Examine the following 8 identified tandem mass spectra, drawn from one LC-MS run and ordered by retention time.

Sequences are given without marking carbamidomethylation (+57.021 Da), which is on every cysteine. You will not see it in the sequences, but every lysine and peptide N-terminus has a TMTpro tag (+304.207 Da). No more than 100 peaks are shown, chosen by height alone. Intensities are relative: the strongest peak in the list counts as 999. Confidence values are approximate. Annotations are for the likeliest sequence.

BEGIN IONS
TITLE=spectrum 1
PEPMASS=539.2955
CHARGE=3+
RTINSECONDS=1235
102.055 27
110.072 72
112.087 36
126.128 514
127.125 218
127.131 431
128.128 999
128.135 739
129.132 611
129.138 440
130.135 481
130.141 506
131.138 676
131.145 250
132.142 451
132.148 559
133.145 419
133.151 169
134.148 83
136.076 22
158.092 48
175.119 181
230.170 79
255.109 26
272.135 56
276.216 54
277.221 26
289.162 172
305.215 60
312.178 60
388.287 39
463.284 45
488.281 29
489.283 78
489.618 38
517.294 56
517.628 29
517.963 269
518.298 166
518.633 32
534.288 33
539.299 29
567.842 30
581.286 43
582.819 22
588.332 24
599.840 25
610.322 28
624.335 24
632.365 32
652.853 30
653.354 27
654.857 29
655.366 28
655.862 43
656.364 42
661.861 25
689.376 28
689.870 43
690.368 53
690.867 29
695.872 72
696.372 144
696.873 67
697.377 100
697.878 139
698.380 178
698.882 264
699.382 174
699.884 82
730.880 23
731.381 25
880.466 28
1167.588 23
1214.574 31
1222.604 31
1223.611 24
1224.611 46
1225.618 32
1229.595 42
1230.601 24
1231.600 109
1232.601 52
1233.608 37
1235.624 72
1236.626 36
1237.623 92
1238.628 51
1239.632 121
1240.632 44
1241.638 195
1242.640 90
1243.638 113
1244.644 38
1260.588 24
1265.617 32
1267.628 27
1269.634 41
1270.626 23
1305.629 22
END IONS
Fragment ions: 175.119 y1+ +R, 289.162 y2+ +N, 582.819 y7++, 581.286 b2+ +M[+15.9949]E, 599.840 b5++ +ANK, 158.092 y1-NH3+, 272.135 y2-NH3+, 517.294 b2-CH4SO+, 588.332 b3-CH4SO+, 624.335 a3+, 517.963 p-CH4SO+++, 102.055 immonium E, 112.087 immonium R-NH3, 305.215 cleaved tag, 126.128 reporter, 127.125 reporter, 127.131 reporter, 128.128 reporter, 128.135 reporter, 129.132 reporter, 129.138 reporter, 130.135 reporter, 130.141 reporter, 131.138 reporter, 131.145 reporter, 132.142 reporter, 132.148 reporter, 133.145 reporter, 133.151 reporter, 134.148 reporter, 518.298 p-CH4SO+++ isotope, 518.633 p-CH4SO+++ 2nd isotope
Proposed peptides:
1) M[+15.9949]EANKENR (confidence 90%)

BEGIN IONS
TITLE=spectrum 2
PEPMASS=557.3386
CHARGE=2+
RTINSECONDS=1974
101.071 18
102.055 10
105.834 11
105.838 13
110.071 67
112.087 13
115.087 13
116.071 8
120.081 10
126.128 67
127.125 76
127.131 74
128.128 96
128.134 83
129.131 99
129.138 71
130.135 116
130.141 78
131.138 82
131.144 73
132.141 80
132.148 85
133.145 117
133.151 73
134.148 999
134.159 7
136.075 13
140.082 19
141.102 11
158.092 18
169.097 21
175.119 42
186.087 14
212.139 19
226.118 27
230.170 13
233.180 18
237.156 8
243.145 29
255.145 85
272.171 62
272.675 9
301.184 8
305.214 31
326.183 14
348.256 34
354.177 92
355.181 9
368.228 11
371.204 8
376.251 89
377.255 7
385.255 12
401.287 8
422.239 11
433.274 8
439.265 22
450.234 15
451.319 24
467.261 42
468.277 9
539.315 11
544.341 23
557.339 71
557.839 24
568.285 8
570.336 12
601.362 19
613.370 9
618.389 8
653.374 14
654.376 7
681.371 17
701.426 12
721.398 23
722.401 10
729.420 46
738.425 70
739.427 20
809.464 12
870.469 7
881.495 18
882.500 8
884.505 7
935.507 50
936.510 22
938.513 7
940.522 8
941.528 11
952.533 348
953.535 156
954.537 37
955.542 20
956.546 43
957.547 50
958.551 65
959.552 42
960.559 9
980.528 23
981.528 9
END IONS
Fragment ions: 175.119 y1+ +R, 272.171 y2+ +P, 385.255 y3+ +L, 570.336 y5+ +GQ, 738.425 y7+ +PA, 376.251 b1+ +A, 544.341 b3+ +PA, 601.362 b4+ +G, 729.420 b5+ +Q, 158.092 y1-NH3+, 255.145 y2-NH3+, 368.228 y3-NH3+, 721.398 y7-NH3+, 348.256 a1+, 701.426 a5+, 557.339 p++, 226.118 internal-PAG, 354.177 internal-PAGQ, 467.261 internal-PAGQL, 101.071 immonium Q, 112.087 immonium R-NH3, 305.214 cleaved tag, 126.128 reporter, 127.125 reporter, 127.131 reporter, 128.128 reporter, 128.134 reporter, 129.131 reporter, 129.138 reporter, 130.135 reporter, 130.141 reporter, 131.138 reporter, 131.144 reporter, 132.141 reporter, 132.148 reporter, 133.145 reporter, 133.151 reporter, 134.148 reporter, 134.159 reporter, 355.181 internal-PAGQ isotope, 377.255 b1+ isotope, 557.839 p++ isotope, 722.401 y7-NH3+ isotope, 739.427 y7+ isotope
Proposed peptides:
1) APAGQLPR (confidence 99%)

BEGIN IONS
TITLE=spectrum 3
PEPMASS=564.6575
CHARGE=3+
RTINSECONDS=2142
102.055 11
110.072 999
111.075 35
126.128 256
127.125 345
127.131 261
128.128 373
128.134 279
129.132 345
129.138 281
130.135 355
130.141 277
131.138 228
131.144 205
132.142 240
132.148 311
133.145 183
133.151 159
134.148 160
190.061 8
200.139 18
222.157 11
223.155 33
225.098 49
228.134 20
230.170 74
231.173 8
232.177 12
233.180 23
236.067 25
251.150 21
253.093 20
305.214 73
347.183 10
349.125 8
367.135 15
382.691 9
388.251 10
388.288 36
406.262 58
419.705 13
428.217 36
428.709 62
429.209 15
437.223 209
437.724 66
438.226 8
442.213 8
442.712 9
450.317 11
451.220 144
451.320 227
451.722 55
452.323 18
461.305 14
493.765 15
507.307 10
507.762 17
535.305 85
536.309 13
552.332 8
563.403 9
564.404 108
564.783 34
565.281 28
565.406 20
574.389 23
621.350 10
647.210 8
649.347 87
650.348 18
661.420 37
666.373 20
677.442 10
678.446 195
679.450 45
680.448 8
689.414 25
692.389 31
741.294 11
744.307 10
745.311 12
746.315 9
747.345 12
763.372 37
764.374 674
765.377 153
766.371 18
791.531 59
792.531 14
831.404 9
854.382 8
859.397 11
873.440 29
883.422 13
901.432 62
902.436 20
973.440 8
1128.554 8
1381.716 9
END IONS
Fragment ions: 451.320 y1+ +K, 678.446 y3+ +NL, 791.531 y4+ +I, 406.262 b1+ +T, 535.305 b2+ +E, 649.347 b3+ +N, 764.374 b4+ +D, 901.432 b5+ +H, 451.220 b5++, 507.762 b6++ +I, 1128.554 b7+ +N, 661.420 y3-NH3+, 747.345 b4-NH3+, 883.422 b5-H2O+, 442.213 b5-H2O++, 507.307 a2+, 621.350 a3+, 873.440 a5+, 200.139 internal-IN-CO, 223.155 internal-HI-CO, 225.098 internal-DH-CO, 228.134 internal-IN, 251.150 internal-HI, 253.093 internal-DH, 367.135 internal-NDH, 102.055 immonium E, 110.072 immonium H, 305.214 cleaved tag, 126.128 reporter, 127.125 reporter, 127.131 reporter, 128.128 reporter, 128.134 reporter, 129.132 reporter, 129.138 reporter, 130.135 reporter, 130.141 reporter, 131.138 reporter, 131.144 reporter, 132.142 reporter, 132.148 reporter, 133.145 reporter, 133.151 reporter, 134.148 reporter, 111.075 immonium H isotope, 442.712 b5-H2O++ isotope, 451.722 b5++ isotope, 452.323 y1+ isotope, 536.309 b2+ isotope, 650.348 b3+ isotope, 679.450 y3+ isotope, 680.448 y3+ 2nd isotope, 765.377 b4+ isotope, 792.531 y4+ isotope, 902.436 b5+ isotope
Proposed peptides:
1) TENDHINLK (confidence 99%)

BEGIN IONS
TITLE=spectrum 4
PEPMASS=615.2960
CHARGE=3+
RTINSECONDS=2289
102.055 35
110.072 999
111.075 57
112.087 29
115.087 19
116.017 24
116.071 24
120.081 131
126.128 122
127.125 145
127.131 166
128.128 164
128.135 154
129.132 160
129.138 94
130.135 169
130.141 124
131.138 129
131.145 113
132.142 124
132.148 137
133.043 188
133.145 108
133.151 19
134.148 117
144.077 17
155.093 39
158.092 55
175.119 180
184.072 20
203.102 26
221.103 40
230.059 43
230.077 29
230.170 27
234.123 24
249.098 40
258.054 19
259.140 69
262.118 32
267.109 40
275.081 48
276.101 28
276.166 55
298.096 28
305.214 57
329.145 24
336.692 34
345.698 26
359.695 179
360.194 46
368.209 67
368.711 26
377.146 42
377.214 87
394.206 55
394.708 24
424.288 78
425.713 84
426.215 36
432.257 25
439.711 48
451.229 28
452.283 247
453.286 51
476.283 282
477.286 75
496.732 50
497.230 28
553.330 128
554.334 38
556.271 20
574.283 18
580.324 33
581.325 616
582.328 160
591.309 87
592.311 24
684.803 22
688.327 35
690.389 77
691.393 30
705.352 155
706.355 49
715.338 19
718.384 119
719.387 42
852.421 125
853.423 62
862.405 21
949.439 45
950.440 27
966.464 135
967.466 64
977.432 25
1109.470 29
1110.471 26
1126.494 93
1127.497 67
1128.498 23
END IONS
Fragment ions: 175.119 y1+ +R, 276.166 y2+ +T, 377.214 y3+ +T, 476.283 y4+ +V, 591.309 y5+ +D, 705.352 y6+ +N, 852.421 y7+ +F, 966.464 y8+ +N, 1126.494 y9+ +C, 452.283 b1+ +F, 581.325 b2+ +E, 718.384 b3+ +H, 359.695 b3++, 439.711 b4++ +C, 496.732 b5++ +N, 684.803 b8++ +FND, 158.092 y1-NH3+, 259.140 y2-NH3+, 574.283 y5-NH3+, 688.327 y6-NH3+, 949.439 y8-NH3+, 1109.470 y9-NH3+, 424.288 a1+, 553.330 a2+, 690.389 a3+, 203.102 internal-TT, 230.077 internal-ND, 234.123 internal-NF-CO, 249.098 internal-EH-H2O, 262.118 internal-NF, 267.109 internal-EH, 275.081 internal-CN, 298.096 internal-HC, 329.145 internal-NDV, 377.146 internal-FND, 102.055 immonium E, 110.072 immonium H, 112.087 immonium R-NH3, 120.081 immonium F, 133.043 immonium C(cam), 305.214 cleaved tag, 126.128 reporter, 127.125 reporter, 127.131 reporter, 128.128 reporter, 128.135 reporter, 129.132 reporter, 129.138 reporter, 130.135 reporter, 130.141 reporter, 131.138 reporter, 131.145 reporter, 132.142 reporter, 132.148 reporter, 133.145 reporter, 133.151 reporter, 134.148 reporter, 111.075 immonium H isotope, 360.194 b3++ isotope, 453.286 b1+ isotope, 477.286 y4+ isotope, 497.230 b5++ isotope, 554.334 a2+ isotope, 582.328 b2+ isotope, 592.311 y5+ isotope, 691.393 a3+ isotope, 706.355 y6+ isotope, 719.387 b3+ isotope, 853.423 y7+ isotope, 950.440 y8-NH3+ isotope, 967.466 y8+ isotope, 1110.471 y9-NH3+ isotope, 1127.497 y9+ isotope, 1128.498 y9+ 2nd isotope
Proposed peptides:
1) FEHCNFNDVTTR (confidence 99%)

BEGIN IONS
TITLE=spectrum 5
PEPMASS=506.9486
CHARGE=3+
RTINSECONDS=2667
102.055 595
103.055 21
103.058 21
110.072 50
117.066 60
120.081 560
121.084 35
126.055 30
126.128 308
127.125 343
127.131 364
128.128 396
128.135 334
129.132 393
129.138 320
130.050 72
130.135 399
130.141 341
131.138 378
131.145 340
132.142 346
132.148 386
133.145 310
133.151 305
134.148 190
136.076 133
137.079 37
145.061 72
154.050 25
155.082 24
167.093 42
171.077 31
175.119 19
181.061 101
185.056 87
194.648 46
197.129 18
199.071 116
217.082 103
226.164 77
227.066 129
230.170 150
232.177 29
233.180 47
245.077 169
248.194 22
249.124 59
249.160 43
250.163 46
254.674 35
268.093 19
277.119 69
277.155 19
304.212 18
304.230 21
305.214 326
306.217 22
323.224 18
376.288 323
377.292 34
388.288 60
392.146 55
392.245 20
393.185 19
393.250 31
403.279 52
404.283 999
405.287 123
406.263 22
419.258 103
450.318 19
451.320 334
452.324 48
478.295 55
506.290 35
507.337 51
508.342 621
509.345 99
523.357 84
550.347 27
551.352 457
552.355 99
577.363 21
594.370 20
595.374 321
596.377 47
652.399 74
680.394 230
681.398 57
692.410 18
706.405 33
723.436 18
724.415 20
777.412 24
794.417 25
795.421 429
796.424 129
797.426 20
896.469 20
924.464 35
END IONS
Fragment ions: 451.320 y1+ +K, 226.164 y1++, 254.674 y2++ +G, 595.374 y3+ +S, 724.415 y4+ +E, 404.283 b1+ +V, 551.352 b2+ +F, 680.394 b3+ +E, 795.421 b4+ +D, 924.464 b5+ +E, 577.363 y3-H2O+, 706.405 y4-H2O+, 777.412 b4-H2O+, 376.288 a1+, 523.357 a2+, 652.399 a3+, 896.469 a5+, 117.066 internal-SG-CO, 145.061 internal-SG, 199.071 internal-ES-H2O, 217.082 internal-ES, 227.066 internal-ED-H2O, 245.077 internal-ED, 249.124 internal-FE-CO, 277.119 internal-FE, 392.146 internal-FED, 102.055 immonium E, 120.081 immonium F, 305.214 cleaved tag, 126.128 reporter, 127.125 reporter, 127.131 reporter, 128.128 reporter, 128.135 reporter, 129.132 reporter, 129.138 reporter, 130.135 reporter, 130.141 reporter, 131.138 reporter, 131.145 reporter, 132.142 reporter, 132.148 reporter, 133.145 reporter, 133.151 reporter, 134.148 reporter, 103.058 immonium E isotope, 121.084 immonium F isotope, 306.217 cleaved tag isotope, 377.292 a1+ isotope, 405.287 b1+ isotope, 452.324 y1+ isotope, 552.355 b2+ isotope, 596.377 y3+ isotope, 681.398 b3+ isotope, 796.424 b4+ isotope, 797.426 b4+ 2nd isotope
Proposed peptides:
1) VFEDESGK (confidence 99%)

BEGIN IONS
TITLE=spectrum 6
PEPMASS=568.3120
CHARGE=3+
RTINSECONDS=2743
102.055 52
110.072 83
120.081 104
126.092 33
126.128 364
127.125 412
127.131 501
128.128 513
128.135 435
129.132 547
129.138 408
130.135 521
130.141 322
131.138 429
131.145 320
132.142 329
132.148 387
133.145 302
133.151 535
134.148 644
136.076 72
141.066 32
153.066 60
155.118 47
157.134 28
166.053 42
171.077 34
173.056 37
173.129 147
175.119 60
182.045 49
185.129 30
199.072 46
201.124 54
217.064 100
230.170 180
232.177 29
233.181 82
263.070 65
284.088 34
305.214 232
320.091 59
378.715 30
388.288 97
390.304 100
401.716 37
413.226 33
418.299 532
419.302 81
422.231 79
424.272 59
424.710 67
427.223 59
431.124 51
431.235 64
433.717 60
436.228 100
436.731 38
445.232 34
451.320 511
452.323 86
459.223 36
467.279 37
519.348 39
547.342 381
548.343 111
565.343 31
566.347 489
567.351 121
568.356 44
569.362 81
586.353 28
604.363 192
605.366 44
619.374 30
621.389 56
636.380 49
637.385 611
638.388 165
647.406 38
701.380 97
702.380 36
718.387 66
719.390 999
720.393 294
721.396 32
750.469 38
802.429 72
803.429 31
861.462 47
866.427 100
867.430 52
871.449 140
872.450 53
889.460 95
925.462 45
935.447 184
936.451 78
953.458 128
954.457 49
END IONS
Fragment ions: 451.320 y1+ +K, 566.347 y2+ +D, 637.385 y3+ +A, 750.469 y4+ +L, 418.299 b1+ +L, 547.342 b2+ +E, 604.363 b3+ +G, 719.390 b4+ +D, 866.427 b5+ +M[+15.9949], 953.458 b6+ +S, 619.374 y3-H2O+, 586.353 b3-H2O+, 701.380 b4-H2O+, 802.429 b5-CH4SO+, 889.460 b6-CH4SO+, 935.447 b6-H2O+, 390.304 a1+, 519.348 a2+, 925.462 a6+, 157.134 internal-LA-CO, 173.056 internal-GD, 173.129 internal-SL-CO, 185.129 internal-LA, 201.124 internal-SL, 263.070 internal-DM[+15.9949], 320.091 internal-GDM[+15.9949], 102.055 immonium E, 305.214 cleaved tag, 126.128 reporter, 127.125 reporter, 127.131 reporter, 128.128 reporter, 128.135 reporter, 129.132 reporter, 129.138 reporter, 130.135 reporter, 130.141 reporter, 131.138 reporter, 131.145 reporter, 132.142 reporter, 132.148 reporter, 133.145 reporter, 133.151 reporter, 134.148 reporter, 419.302 b1+ isotope, 452.323 y1+ isotope, 548.343 b2+ isotope, 567.351 y2+ isotope, 568.356 y2+ 2nd isotope, 605.366 b3+ isotope, 638.388 y3+ isotope, 702.380 b4-H2O+ isotope, 720.393 b4+ isotope, 721.396 b4+ 2nd isotope, 803.429 b5-CH4SO+ isotope, 867.430 b5+ isotope, 936.451 b6-H2O+ isotope, 954.457 b6+ isotope
Proposed peptides:
1) LEGDM[+15.9949]SLADK (confidence 99%)

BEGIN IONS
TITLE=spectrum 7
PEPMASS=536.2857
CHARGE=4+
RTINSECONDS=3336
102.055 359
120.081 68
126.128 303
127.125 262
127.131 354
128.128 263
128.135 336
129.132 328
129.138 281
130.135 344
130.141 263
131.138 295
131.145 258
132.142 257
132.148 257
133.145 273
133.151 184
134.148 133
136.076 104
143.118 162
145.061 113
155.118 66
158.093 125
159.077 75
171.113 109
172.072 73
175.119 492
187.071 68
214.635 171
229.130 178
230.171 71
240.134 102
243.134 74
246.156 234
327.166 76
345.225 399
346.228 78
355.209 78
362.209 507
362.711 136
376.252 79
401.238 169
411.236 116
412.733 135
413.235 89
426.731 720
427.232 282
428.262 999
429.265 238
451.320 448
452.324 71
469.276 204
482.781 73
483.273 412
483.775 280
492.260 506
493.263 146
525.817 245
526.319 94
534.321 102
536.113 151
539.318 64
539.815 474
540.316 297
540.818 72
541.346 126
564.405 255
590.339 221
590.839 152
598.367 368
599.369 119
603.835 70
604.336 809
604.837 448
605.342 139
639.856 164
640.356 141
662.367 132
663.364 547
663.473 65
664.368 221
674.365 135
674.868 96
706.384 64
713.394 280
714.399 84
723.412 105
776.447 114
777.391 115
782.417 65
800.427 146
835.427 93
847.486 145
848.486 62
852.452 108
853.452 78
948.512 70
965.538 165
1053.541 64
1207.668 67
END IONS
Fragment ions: 175.119 y1+ +R, 246.156 y2+ +A, 345.225 y3+ +V, 492.260 y4+ +M[+15.9949], 662.367 y6+ +GI, 777.391 y7+ +D, 723.412 b3+ +RFD, 362.209 b3++, 852.452 b4+ +E, 426.731 b4++, 965.538 b5+ +I, 483.273 b5++, 539.815 b6++ +L, 1207.668 b7+ +E, 604.336 b7++, 639.856 b8++ +A, 158.093 y1-NH3+, 229.130 y2-NH3+, 428.262 y4-CH4SO+, 541.346 y5-CH4SO+, 598.367 y6-CH4SO+, 713.394 y7-CH4SO+, 800.427 y8-CH4SO+, 706.384 b3-NH3+, 835.427 b4-NH3+, 948.512 b5-NH3+, 674.365 b9-H2O++, 143.118 internal-GI-CO, 159.077 internal-AS, 171.113 internal-GI, 243.134 internal-EI, 102.055 immonium E, 120.081 immonium F, 126.128 reporter, 127.125 reporter, 127.131 reporter, 128.128 reporter, 128.135 reporter, 129.132 reporter, 129.138 reporter, 130.135 reporter, 130.141 reporter, 131.138 reporter, 131.145 reporter, 132.142 reporter, 132.148 reporter, 133.145 reporter, 133.151 reporter, 134.148 reporter, 346.228 y3+ isotope, 362.711 b3++ isotope, 427.232 b4++ isotope, 429.265 y4-CH4SO+ isotope, 483.775 b5++ isotope, 493.263 y4+ isotope, 540.316 b6++ isotope, 540.818 b6++ 2nd isotope, 599.369 y6-CH4SO+ isotope, 604.837 b7++ isotope, 605.342 b7++ 2nd isotope, 640.356 b8++ isotope, 674.868 b9-H2O++ isotope, 714.399 y7-CH4SO+ isotope, 853.452 b4+ isotope
Proposed peptides:
1) RFDEILEASDGIM[+15.9949]VAR (confidence 99%)

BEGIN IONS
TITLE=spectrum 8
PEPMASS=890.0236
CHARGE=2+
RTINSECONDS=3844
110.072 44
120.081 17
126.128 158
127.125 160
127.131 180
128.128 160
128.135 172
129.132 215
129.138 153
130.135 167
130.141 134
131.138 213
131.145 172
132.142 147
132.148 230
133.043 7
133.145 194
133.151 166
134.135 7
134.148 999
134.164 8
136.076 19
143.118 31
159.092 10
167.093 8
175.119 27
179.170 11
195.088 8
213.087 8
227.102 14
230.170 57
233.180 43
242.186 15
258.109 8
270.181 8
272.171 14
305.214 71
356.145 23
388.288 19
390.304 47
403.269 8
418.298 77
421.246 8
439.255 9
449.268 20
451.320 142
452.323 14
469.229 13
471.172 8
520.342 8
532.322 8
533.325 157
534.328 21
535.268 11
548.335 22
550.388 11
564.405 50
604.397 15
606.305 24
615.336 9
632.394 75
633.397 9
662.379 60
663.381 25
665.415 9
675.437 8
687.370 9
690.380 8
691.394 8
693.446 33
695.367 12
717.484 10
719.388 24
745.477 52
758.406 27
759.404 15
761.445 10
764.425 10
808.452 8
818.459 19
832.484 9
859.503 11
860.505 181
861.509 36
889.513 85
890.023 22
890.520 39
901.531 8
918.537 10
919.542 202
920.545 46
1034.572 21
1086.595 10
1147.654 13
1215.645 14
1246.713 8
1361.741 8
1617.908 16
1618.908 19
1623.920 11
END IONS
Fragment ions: 451.320 y1+ +K, 564.405 y2+ +L, 693.446 y3+ +E, 919.542 y5+ +PE, 1034.572 y6+ +D, 1147.654 y7+ +L, 1246.713 y8+ +V, 1361.741 y9+ +D, 418.298 b1+ +I, 533.325 b2+ +D, 632.394 b3+ +V, 745.477 b4+ +L, 860.505 b5+ +D, 1086.595 b7+ +PE, 1215.645 b8+ +E, 675.437 y3-H2O+, 901.531 y5-H2O+, 390.304 a1+, 604.397 a3+, 717.484 a4+, 890.023 p++, 213.087 internal-DP, 227.102 internal-PE, 356.145 internal-PEE, 469.229 internal-PEEL, 471.172 internal-DPEE, 305.214 cleaved tag, 126.128 reporter, 127.125 reporter, 127.131 reporter, 128.128 reporter, 128.135 reporter, 129.132 reporter, 129.138 reporter, 130.135 reporter, 130.141 reporter, 131.138 reporter, 131.145 reporter, 132.142 reporter, 132.148 reporter, 133.145 reporter, 133.151 reporter, 134.148 reporter, 452.323 y1+ isotope, 534.328 b2+ isotope, 633.397 b3+ isotope, 861.509 b5+ isotope, 890.520 p++ isotope, 920.545 y5+ isotope
Proposed peptides:
1) IDVLDPEELK (confidence 99%)

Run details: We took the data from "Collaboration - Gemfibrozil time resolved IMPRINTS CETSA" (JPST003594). The specimen is from Homo sapiens. PC3 cells treated with gemfibrozil or DMSO, heat-challenged at several temperatures, soluble proteins digested, TMT16 labelled and pooled per temperature, fractionated offline, analysed on a Q Exactive. Conditions of this sample: strain: PC3; fraction: 7. Digestion: trypsin. Acquired on Q Exactive with HCD.